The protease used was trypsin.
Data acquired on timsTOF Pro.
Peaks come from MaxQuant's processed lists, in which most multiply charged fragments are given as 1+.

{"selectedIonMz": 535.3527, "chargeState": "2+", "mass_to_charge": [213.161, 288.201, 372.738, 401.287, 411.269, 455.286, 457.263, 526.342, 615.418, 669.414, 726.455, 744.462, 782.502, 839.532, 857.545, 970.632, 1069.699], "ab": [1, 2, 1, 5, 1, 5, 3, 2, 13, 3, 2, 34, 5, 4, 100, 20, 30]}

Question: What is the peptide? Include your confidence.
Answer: VLLEK(hib)LLR, 90%

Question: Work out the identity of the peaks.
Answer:
- b2, 213.161
- y2, 288.201
- y5++, 372.738
- y3, 401.287
- b4, 455.286
- internal-LEK(hib), 457.263
- precursor-H2O++, 526.342
- y4, 615.418
- b5, 669.414
- y5-H2O, 726.455
- y5, 744.462
- b6, 782.502
- y6-H2O, 839.532
- y6, 857.545
- y7, 970.632
- precursor, 1069.699

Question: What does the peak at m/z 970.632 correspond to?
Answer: The signal at m/z 970.632 corresponds to y7, namely the last 7 residues (LLEKLLR), charge 1+.

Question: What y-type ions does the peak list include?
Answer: y2, y3, y4, y5, y6 and y7.

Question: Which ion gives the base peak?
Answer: m/z 857.545 is identified as y6, representing the last 6 residues (LEKLLR), charge 1+.